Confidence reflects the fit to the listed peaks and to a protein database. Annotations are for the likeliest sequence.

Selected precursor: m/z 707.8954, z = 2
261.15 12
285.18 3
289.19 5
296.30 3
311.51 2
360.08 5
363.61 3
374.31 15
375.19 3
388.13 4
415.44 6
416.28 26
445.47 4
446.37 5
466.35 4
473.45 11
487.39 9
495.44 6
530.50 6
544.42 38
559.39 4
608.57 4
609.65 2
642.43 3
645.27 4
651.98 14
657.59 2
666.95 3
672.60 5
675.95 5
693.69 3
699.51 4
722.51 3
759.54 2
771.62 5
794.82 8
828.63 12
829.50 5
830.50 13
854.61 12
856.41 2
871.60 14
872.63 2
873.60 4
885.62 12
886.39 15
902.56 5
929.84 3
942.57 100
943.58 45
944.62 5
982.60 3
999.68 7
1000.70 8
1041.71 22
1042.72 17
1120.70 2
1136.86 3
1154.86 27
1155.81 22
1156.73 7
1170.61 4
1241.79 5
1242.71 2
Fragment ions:
416.28: y4
487.39: y5 +A
544.42: y6 +G
657.59: y7 +I
771.62: y8 +N
828.63: y9 +G
885.62: y10 +G
942.57: y11 +G
1041.71: y12 +V
1154.86: y13 +L
261.15: b2 +IM[Oxidation]
374.31: b3 +L
473.45: b4 +V
530.50: b5 +G
871.60: b9
999.68: b11 +GA
854.61: b9-NH3
982.60: b11-NH3
445.47: a4
559.39: a6
375.19: b3 M+1
829.50: y9 M+1
872.63: b9 M+1
943.58: y11 M+1
1042.72: y12 M+1
1155.81: y13 M+1
Candidate peptides:
* IM[Oxidation]LVGGGNIGAGLAR (0.99)
Modifications: oxidation on M2
Calculated mass: 1413.7762 Da
Share of listed intensity explained: 70%
Precursor neutral mass: 1413.776 Da

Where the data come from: Protease used: trypsin. Fragmentation was done with CID. Expect fragment mass errors of up to 0.5 m/z.